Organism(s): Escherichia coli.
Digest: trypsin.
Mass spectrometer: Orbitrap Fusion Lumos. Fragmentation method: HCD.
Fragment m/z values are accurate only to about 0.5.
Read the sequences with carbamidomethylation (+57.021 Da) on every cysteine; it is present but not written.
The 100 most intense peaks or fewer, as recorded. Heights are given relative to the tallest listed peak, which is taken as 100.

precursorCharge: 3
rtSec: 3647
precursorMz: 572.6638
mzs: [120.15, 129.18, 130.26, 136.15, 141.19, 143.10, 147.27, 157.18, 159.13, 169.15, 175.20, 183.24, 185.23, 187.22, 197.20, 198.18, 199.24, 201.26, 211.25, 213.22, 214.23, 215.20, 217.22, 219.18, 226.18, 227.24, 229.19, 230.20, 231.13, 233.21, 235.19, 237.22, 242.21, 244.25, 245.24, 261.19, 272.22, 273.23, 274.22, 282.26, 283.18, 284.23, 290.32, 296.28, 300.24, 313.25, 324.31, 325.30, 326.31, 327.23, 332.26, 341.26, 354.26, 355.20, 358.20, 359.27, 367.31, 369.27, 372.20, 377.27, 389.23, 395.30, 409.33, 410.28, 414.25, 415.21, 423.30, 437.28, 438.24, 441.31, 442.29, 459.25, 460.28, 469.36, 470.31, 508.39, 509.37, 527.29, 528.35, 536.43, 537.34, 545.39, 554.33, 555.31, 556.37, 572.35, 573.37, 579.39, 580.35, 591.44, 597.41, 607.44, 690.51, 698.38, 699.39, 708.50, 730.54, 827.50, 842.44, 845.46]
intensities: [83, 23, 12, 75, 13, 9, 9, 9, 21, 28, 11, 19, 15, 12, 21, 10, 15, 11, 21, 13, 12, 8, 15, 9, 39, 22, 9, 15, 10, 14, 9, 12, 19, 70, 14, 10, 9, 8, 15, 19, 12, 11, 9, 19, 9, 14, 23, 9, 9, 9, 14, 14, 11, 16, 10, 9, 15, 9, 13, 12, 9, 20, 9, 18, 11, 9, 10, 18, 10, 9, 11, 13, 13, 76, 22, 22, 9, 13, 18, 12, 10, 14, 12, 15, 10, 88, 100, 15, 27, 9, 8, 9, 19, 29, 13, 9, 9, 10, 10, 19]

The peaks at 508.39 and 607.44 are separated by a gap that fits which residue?
Here the gap is 99.05, a match for valine (V) with its residue mass of 99.07.

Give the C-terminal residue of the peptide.
K (lysine).

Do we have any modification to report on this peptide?
No, none.

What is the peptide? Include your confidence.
{"APLILVTYFTQPQPK": "99%"}

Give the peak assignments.
y2 at 244.25 | y3 at 372.20 | y4 at 469.36 | y5 at 597.41 | y6 at 698.38 | y7 at 845.46 | y7(2+) at 423.30 | y9(2+) at 555.31 | b2 at 169.15 | b3 at 282.26 | b4 at 395.30 | b5 at 508.39 | b6 at 607.44 | b7 at 708.50 | y1-18 at 129.18 | y2-18 at 226.18 | y3-18 at 354.26 | y5-17 at 580.35 | b4-18 at 377.27 | a2 at 141.19 | imm. F at 120.15 | imm. Y at 136.15 | y4 M+1 at 470.31 | b5 M+1 at 509.37 | y6 M+1 at 699.39

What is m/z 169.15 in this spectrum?
That's b2 at m/z 169.15, in other words the first 2 residues (AP), charge 1+.

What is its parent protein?
Beta-lactamase (blaCTX-M-15, A0A348AW30), residues 258 to 272.

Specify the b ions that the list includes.
b2, b3, b4, b5, b6 and b7.